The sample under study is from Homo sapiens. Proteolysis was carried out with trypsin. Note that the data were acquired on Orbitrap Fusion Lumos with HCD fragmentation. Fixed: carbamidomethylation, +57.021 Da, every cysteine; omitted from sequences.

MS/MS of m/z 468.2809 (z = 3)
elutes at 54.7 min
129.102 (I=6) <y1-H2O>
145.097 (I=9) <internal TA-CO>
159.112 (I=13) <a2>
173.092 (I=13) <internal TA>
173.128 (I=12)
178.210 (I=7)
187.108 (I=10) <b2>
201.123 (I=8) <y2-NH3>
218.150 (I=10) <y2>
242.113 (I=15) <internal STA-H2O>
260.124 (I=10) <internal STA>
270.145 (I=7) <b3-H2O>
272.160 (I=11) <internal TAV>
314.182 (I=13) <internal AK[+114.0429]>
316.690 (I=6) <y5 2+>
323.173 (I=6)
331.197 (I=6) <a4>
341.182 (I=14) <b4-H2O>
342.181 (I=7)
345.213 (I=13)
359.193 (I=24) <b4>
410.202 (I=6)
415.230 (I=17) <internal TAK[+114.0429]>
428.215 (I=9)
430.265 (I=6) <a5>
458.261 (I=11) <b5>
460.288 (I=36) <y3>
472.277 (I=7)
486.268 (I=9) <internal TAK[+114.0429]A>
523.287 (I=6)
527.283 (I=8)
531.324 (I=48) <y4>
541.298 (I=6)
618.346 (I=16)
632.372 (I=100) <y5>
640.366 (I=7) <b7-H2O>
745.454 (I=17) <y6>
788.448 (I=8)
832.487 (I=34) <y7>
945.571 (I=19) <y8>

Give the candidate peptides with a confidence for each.
VSTAVLSITAK[+114.0429]AK
Est. probability: 0.99
Alternatives: none

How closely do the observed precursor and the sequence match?
theoretical_mz=468.2803; error=+1.2 ppm.